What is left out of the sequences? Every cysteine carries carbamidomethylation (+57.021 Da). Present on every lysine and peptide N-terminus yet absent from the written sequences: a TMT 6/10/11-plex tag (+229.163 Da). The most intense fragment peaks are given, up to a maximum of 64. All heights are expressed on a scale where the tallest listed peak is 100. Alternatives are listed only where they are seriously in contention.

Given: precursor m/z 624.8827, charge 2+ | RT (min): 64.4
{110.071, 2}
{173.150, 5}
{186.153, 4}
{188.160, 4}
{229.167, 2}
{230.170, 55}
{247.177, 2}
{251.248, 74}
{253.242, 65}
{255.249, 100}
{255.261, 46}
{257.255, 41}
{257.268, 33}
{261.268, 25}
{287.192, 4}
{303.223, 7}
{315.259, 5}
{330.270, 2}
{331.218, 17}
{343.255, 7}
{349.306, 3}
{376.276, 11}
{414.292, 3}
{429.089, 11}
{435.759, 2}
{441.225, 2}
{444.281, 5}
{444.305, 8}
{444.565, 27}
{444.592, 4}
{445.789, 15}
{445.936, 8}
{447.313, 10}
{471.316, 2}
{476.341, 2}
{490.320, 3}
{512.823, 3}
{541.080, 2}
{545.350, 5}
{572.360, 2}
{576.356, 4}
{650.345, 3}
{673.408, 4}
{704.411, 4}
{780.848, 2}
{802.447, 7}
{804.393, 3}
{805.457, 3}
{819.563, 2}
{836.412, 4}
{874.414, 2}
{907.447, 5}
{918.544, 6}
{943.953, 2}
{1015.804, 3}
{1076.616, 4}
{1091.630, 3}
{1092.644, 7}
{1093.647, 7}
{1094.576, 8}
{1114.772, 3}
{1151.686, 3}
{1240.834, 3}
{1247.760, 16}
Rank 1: TLTQEAK
Chance of being right: 0.90
Close rivals: n/a
Formula: C49[13C]8H99N11[15N]2O17 | Matched intensity: 19% | Backbone bonds with an ion: 6 of 6 | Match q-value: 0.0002 | Protein match: Dpy-19-like 1, like (H. sapiens) (A0A3Q2EDF3) | Location: 481-487 | Protein's organism: Cyprinodon variegatus | Neutral mass: 1247.751 Da
Ion assignments:
{110.071, 2} = n/a
{173.150, 5} = n/a
{186.153, 4} = n/a
{188.160, 4} = n/a
{229.167, 2} = n/a
{230.170, 55} = cleaved tag
{247.177, 2} = n/a
{251.248, 74} = n/a
{253.242, 65} = n/a
{255.249, 100} = n/a
{255.261, 46} = n/a
{257.255, 41} = n/a
{257.268, 33} = n/a
{261.268, 25} = n/a
{287.192, 4} = n/a
{303.223, 7} = a1
{315.259, 5} = n/a
{330.270, 2} = n/a
{331.218, 17} = b1
{343.255, 7} = n/a
{349.306, 3} = n/a
{376.276, 11} = y1
{414.292, 3} = n/a
{429.089, 11} = n/a
{435.759, 2} = n/a
{441.225, 2} = n/a
{444.281, 5} = n/a
{444.305, 8} = b2
{444.565, 27} = n/a
{444.592, 4} = n/a
{445.789, 15} = n/a
{445.936, 8} = n/a
{447.313, 10} = y2
{471.316, 2} = n/a
{476.341, 2} = n/a
{490.320, 3} = n/a
{512.823, 3} = n/a
{541.080, 2} = n/a
{545.350, 5} = b3
{572.360, 2} = n/a
{576.356, 4} = y3
{650.345, 3} = n/a
{673.408, 4} = b4
{704.411, 4} = y4
{780.848, 2} = n/a
{802.447, 7} = b5
{804.393, 3} = n/a
{805.457, 3} = y5
{819.563, 2} = n/a
{836.412, 4} = n/a
{874.414, 2} = n/a
{907.447, 5} = n/a
{918.544, 6} = y6
{943.953, 2} = n/a
{1015.804, 3} = n/a
{1076.616, 4} = n/a
{1091.630, 3} = n/a
{1092.644, 7} = n/a
{1093.647, 7} = n/a
{1094.576, 8} = n/a
{1114.772, 3} = n/a
{1151.686, 3} = n/a
{1240.834, 3} = n/a
{1247.760, 16} = n/a

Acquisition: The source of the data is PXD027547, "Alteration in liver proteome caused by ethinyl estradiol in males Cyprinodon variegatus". The analysed material came from Cyprinodon variegatus. The enzyme used for digestion was trypsin. MS used: LTQ Orbitrap Elite.